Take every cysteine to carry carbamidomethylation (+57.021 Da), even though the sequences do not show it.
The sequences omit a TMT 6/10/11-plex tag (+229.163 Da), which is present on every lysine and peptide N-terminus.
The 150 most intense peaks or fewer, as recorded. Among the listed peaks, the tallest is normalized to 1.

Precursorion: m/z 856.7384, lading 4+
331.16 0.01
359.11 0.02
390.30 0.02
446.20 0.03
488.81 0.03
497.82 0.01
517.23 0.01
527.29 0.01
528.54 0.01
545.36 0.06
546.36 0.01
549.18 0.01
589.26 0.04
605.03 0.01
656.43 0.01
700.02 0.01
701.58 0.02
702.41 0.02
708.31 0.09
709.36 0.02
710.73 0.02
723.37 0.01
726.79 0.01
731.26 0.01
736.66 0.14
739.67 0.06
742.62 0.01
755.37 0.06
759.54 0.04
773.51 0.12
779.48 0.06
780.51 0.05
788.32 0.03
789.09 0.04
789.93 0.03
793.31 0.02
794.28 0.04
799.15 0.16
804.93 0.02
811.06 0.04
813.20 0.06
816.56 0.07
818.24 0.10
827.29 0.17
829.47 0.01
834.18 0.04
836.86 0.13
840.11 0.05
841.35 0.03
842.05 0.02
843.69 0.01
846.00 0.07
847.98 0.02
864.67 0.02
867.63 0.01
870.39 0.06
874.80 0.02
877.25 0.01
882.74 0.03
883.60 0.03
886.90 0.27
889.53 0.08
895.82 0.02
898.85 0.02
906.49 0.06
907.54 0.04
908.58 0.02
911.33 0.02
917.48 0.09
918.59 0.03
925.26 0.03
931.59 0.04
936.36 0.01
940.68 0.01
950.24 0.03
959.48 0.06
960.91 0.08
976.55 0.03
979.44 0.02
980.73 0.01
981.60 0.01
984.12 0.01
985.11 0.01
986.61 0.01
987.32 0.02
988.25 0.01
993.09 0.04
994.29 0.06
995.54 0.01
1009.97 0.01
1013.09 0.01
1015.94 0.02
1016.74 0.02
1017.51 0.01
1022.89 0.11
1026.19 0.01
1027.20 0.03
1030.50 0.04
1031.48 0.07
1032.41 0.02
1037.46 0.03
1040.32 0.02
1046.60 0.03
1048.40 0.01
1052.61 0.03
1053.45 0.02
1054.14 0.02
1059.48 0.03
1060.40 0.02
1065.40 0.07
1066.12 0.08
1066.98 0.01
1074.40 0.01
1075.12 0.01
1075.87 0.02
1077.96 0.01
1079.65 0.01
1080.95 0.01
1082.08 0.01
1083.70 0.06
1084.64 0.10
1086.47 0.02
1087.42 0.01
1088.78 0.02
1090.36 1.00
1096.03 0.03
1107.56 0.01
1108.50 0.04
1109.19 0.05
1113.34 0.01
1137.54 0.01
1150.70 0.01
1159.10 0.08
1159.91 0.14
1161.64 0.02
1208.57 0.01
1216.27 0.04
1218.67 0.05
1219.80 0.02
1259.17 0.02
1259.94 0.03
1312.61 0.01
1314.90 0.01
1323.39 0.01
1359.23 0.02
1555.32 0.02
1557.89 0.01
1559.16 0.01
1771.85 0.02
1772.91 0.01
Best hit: ESVYAQSITSKPVKGMLTGPITCLR (99%)
PTMs: only the fixed ones | Molecular formula: C143[13C]12H262N35[15N]3O43S2 | Theoretical neutral mass: 3422.9238 Da | Precursor error: +0.2 ppm | Explained intensity: 47% | Bonds covered: 14 of 24 | Source protein: 5-methyltetrahydropteroyltriglutamate--homocysteine methyltransferase (MET6, P05694) | Position in protein: 549-573 | Species: Saccharomyces cerevisiae
Assigned peaks: 359.11 b1+, 446.20 b2+, 545.36 b3+, 546.36 b3+ 13C, 708.31 b4+, 709.36 b4+ 13C, 759.54 y6+, 773.51 y17+++, 799.15 b16+++, 816.56 y7+, 818.24 b11-H2O++, 827.29 b11++, 836.86 b17+++, 886.90 y14++, 917.48 y8+, 918.59 y8+ 13C, 925.26 b13++, 960.91 y22+++, 976.55 b7-H2O+, 1022.89 y24+++, 1030.50 y9+, 1065.40 y15++, 1090.36 b8-NH3+, 1159.10 y17++, 1161.64 y10+, 1218.67 y11+, 1219.80 y11+ 13C

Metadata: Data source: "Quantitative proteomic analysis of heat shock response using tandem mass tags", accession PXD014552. This sample is of Saccharomyces cerevisiae origin. The sample: run type: fraction series; method: TMT 2-plex, multinotch SPS-MS3, Orbitrap Fusion; fraction: super-fraction 8. Fragment masses are of low resolution, good to about 0.5 m/z.